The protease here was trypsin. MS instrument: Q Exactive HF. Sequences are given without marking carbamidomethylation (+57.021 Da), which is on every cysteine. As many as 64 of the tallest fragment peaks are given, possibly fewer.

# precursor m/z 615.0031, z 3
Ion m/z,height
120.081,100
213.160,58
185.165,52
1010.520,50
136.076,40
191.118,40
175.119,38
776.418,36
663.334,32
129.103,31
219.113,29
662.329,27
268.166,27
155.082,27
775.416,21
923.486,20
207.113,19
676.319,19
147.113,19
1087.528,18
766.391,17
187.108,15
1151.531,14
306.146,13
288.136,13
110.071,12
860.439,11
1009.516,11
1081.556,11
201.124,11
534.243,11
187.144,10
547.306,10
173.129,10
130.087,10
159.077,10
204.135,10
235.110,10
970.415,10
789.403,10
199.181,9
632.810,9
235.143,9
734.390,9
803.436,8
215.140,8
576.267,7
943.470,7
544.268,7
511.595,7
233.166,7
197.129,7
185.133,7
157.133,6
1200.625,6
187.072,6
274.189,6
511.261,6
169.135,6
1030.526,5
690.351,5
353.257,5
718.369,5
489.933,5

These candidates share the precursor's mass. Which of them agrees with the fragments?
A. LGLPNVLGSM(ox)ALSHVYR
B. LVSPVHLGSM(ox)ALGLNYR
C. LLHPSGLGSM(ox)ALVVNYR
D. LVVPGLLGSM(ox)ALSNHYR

Option: D; peptide: LVVPGLLGSM(ox)ALSNHYR. Compare the matched b and y ions: 1 for A, 2 for B, 2 for C and 9 for D.

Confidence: near certain, 99%
Annotated peaks:
b2: 213.160
a2: 185.165
Y immonium: 136.076
y1: 175.119
int PGL: 268.166
y5: 676.319
y10-CH4SO: 1087.528
y14²⁺: 766.391
y10: 1151.531
H immonium: 110.071
y7: 860.439
y6: 789.403
y11²⁺: 632.810
y14-CH4SO²⁺: 734.390
y10²⁺: 576.267
y10-CH4SO²⁺: 544.268
y14³⁺ 13C: 511.595
y14³⁺: 511.261